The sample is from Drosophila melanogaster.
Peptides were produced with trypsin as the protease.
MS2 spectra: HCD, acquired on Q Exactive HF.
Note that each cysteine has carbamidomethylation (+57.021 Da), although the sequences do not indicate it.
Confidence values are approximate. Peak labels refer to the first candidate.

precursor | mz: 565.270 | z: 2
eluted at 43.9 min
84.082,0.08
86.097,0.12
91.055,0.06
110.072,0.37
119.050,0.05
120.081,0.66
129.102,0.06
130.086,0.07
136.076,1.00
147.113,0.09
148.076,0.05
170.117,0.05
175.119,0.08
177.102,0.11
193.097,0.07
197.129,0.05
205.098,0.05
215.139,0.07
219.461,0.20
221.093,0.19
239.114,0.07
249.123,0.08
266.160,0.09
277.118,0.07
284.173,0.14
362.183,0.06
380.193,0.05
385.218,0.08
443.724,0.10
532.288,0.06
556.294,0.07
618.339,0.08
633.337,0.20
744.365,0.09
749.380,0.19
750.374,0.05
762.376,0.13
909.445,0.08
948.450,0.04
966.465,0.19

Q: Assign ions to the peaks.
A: [(84.082, "immonium K-NH3"), (110.072, "immonium H"), (120.081, "immonium F"), (129.102, "y1-H2O"), (130.086, "y1-NH3"), (136.076, "immonium Y"), (147.113, "y1"), (177.102, "internal GF-CO"), (193.097, "a2"), (205.098, "internal GF"), (221.093, "b2"), (239.114, "internal TH"), (249.123, "internal TF"), (266.160, "y2-H2O"), (277.118, "internal FE"), (284.173, "y2"), (385.218, "y3"), (532.288, "y4"), (633.337, "y5"), (744.365, "y6-H2O"), (762.376, "y6"), (909.445, "y7"), (948.450, "y8-H2O"), (966.465, "y8")]

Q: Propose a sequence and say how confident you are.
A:
1) YGFETFTHK - 99%